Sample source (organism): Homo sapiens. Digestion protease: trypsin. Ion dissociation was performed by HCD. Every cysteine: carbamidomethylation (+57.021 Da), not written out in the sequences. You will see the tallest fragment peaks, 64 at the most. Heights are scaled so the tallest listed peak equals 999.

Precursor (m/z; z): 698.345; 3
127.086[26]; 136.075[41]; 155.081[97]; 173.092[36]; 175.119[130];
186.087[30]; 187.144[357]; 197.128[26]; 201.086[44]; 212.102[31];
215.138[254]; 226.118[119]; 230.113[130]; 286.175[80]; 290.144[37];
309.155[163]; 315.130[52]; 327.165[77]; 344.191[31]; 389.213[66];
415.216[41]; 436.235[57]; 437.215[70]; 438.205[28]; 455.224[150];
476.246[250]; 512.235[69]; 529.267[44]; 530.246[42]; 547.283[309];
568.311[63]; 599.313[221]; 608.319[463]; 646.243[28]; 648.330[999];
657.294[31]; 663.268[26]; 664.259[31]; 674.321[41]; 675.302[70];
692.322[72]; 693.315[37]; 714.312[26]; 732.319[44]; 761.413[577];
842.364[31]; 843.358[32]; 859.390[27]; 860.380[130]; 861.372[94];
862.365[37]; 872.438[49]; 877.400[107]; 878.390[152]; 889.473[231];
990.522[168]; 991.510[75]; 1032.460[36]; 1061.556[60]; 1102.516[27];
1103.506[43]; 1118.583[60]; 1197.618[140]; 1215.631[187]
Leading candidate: TLAENYGQPGATQITASVDR at M+1
Confidence: 0.40
Close rivals: TLAEN[+0.9840]YGQPGATQITASVDR, 0.35; TLAENYGQ[+0.9840]PGATQITASVDR, 0.10
Protein match: Tetraspanin-11 (TSPAN11, A1L157)
Peak assignments under the best match: internal-PG-28 (127.09); imm. Y (136.08); internal-PG (155.08); internal-AT (173.09); y(1) (175.12); internal-GQ (186.09); a(2) (187.14); b(2)-18 (197.13); internal-AE (201.09); b(2) (215.14); internal-QP (226.12); y(4)-17^2+ (230.11); b(3) (286.18); y(2) (290.14); internal-AEN (315.13); internal-PGAT (327.17); y(3) (389.21); b(4) (415.22); y(8)-18^2+ (436.24); internal-PGATQ (455.22); y(4) (476.25); b(5)-17 (512.24); y(5) (547.28); internal-PGATQI (568.31); y(12)-18^2+ (599.31); y(12)^2+ (608.32); y(6) (648.33); b(6)-17 (675.30); b(6) (692.32); b(7)-17 (732.32); y(7) (761.41); b(8)-18 (859.39); b(8)-17 (860.38); y(8)-17 (872.44); b(8) (877.40); y(8) (889.47); y(9) (990.52); y(10) (1061.56); b(11) (1102.52); y(11) (1118.58); y(12)-18 (1197.62); y(12) (1215.63)